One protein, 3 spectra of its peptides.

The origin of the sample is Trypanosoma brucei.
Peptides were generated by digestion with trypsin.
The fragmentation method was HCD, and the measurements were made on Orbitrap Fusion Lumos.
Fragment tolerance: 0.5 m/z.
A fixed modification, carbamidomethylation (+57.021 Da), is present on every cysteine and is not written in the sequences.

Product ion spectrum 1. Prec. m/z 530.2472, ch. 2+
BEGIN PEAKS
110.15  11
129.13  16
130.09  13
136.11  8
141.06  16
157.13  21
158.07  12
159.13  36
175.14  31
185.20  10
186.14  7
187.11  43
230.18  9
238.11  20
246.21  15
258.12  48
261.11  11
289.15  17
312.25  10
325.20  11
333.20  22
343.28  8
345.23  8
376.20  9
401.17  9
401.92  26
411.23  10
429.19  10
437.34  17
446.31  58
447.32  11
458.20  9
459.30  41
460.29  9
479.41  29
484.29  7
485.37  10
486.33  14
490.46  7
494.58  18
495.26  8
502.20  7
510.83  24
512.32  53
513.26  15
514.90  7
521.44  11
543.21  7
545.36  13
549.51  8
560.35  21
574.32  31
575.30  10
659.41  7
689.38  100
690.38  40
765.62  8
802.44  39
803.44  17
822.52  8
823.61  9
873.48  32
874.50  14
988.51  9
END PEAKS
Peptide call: ADALDDFHR
Probability: 99%
Lower-ranked matches: -
Interpreted peaks: 689.38 -> y5, 258.12 -> b3, 187.11 -> b2, 459.30 -> y3, 690.38 -> y5 isotope, 802.44 -> y6, 159.13 -> a2, 873.48 -> y7, 175.14 -> y1, 574.32 -> y4, 401.92 -> y6++, 157.13 -> y1-H2O, 803.44 -> y6 isotope, 437.34 -> y7++, 486.33 -> b5, 874.50 -> y7 isotope, 110.15 -> imm(H), 521.44 -> precursor-H2O++, 575.30 -> y4 isotope, 312.25 -> y2, 230.18 -> a3, 460.29 -> y3 isotope, 988.51 -> y8, 345.23 -> y5++, 343.28 -> a4

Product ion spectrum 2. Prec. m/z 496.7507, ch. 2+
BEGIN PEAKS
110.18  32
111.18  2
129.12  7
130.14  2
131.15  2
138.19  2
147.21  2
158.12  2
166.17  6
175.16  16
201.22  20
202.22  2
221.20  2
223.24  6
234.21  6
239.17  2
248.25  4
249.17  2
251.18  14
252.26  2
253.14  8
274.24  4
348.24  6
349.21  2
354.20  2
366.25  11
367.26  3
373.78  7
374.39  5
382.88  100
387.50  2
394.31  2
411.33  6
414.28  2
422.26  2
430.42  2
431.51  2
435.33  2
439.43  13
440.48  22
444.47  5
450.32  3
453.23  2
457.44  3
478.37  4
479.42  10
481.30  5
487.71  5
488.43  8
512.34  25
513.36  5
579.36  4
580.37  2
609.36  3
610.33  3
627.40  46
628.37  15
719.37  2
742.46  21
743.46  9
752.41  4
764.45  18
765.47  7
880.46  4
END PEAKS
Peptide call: DLHDTHVR
Probability: 99%
Lower-ranked matches: -
Interpreted peaks: 382.88 -> y6++, 627.40 -> y5, 110.18 -> imm(H), 512.34 -> y4, 201.22 -> a2, 764.45 -> y6, 175.16 -> y1, 628.37 -> y5 isotope, 439.43 -> y7++, 366.25 -> b3, 765.47 -> y6 isotope, 348.24 -> b3-H2O, 411.33 -> y3, 513.36 -> y4 isotope, 481.30 -> b4, 274.24 -> y2, 610.33 -> y5-NH3, 609.36 -> y5-H2O, 367.26 -> b3 isotope, 719.37 -> b6

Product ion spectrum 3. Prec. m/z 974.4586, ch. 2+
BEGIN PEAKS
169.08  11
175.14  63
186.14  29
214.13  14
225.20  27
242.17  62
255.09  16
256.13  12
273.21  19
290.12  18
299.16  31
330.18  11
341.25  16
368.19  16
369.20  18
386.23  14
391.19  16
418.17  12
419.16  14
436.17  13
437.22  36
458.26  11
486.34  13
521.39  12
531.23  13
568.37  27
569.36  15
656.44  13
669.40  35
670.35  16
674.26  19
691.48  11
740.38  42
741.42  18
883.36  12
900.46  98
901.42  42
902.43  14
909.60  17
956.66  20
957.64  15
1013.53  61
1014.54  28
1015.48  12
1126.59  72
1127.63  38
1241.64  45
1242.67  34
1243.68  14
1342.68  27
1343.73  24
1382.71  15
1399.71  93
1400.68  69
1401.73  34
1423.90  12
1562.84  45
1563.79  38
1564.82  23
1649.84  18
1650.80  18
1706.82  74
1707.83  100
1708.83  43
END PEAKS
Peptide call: IQGSYGTDLLCATMFDR
Probability: 99%
Lower-ranked matches: -
Interpreted peaks: 900.46 -> y7, 1399.71 -> y12, 1706.82 -> y15, 1126.59 -> y9, 1400.68 -> y12 isotope, 175.14 -> y1, 242.17 -> b2, 1013.53 -> y8, 1241.64 -> y10, 1562.84 -> y13, 740.38 -> y6, 901.42 -> y7 isotope, 1127.63 -> y9 isotope, 1563.79 -> y13 isotope, 437.22 -> y3, 669.40 -> y5, 1242.67 -> y10 isotope, 299.16 -> b3, 1014.54 -> y8 isotope, 1342.68 -> y11, 225.20 -> b2-NH3, 568.37 -> y4, 1343.73 -> y11 isotope, 273.21 -> y2-NH3, 1650.80 -> y14 isotope, 741.42 -> y6 isotope, 369.20 -> b4-NH3, 290.12 -> y2, 1649.84 -> y14, 368.19 -> b4-H2O, 670.35 -> y5 isotope, 1382.71 -> y12-NH3, 386.23 -> b4, 214.13 -> a2, 531.23 -> b5-H2O, 883.36 -> y7-NH3, 521.39 -> a5, 691.48 -> y12-H2O++

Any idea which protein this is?
Acetyl-CoA carboxylase, putative (Tb08.10K10.720, Q57YR7).